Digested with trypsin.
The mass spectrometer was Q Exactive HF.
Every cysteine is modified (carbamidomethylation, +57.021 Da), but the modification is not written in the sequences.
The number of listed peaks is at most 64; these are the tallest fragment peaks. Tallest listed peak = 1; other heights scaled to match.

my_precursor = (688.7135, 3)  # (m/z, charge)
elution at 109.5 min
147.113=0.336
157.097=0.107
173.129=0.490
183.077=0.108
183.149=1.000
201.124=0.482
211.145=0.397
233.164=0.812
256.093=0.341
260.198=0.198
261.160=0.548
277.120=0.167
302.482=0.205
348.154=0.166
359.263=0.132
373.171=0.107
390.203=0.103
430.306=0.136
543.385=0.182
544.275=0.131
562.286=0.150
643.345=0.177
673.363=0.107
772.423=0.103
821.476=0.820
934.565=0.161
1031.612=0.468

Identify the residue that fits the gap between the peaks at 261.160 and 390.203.
The spacing of 129.043 matches glutamate (E), whose residue mass is 129.043.

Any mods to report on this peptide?
No.

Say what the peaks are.
- 147.113: y1+
- 157.097: int. VG
- 173.129: int. TV-CO
- 183.149: int. PI-CO
- 201.124: int. TV
- 211.145: int. PI
- 233.164: a2+
- 260.198: y2+
- 261.160: b2+
- 277.120: int. FE
- 348.154: int. FEA
- 359.263: y3+
- 373.171: int. VGTD
- 390.203: b3+
- 430.306: y4+
- 543.385: y5+
- 544.275: b5-H2O+
- 562.286: b5+
- 643.345: b6-H2O+
- 821.476: y7+
- 934.565: y8+
- 1031.612: y9+

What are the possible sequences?
IFEATVVGTDPIYDLAVIK, 0.99

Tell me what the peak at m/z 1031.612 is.
The ion observed at m/z 1031.612 is y9+. It represents the last 9 residues (PIYDLAVIK), charge 1+.